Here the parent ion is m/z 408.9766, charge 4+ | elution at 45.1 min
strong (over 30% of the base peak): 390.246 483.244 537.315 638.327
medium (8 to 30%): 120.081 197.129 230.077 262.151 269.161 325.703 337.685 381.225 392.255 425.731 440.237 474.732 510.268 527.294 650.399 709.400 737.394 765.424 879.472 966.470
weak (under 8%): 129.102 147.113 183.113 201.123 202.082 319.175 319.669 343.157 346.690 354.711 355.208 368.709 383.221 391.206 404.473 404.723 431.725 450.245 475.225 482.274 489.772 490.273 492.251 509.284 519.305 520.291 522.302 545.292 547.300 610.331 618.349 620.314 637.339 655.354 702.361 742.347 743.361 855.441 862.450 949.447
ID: QLREQVNDLFSRK
P(correct): 0.99
Alternatives: none close
Mods: none
Formula: C70H117N23O22
Explained intensity: 76%
Order not fixed by the main ion series: Q1-E4, S11-R12
Explained peaks:
imm F: 120.08
y1-H2O+: 129.10
y1+: 147.11
int ND-CO: 202.08
int ND: 230.08
y4++: 269.16
b5-H2O++: 319.18
b5-NH3++: 319.67
y5++: 325.70
b6-H2O++: 368.71
b3-NH3+: 381.23
y6++: 383.22
y3+: 390.25
int FSR: 391.21
precursor-H2O++++: 404.47
precursor-NH3++++: 404.72
b7-H2O++: 425.73
y7-NH3++: 431.73
y7++: 440.24
b8-H2O++: 483.24
y8++: 489.77
b8++: 492.25
b4-H2O+: 509.28
b4-NH3+: 510.27
y4-H2O+: 519.31
y4-NH3+: 520.29
b4+: 527.29
y4+: 537.32
y9-NH3++: 545.29
b5-H2O+: 637.34
b5-NH3+: 638.33
y5+: 650.40
b5+: 655.35
b6-NH3+: 737.39
y6+: 765.42
y7-NH3+: 862.45
y7+: 879.47
b8-NH3+: 966.47

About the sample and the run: The specimen is from Homo sapiens. The sample: strain: U2OS; treatment: untreated; time: 0 h; extract: His10-SUMO-2 conjugate purification (denaturing). Proteolytic enzyme: trypsin. Method used for fragmentation: HCD.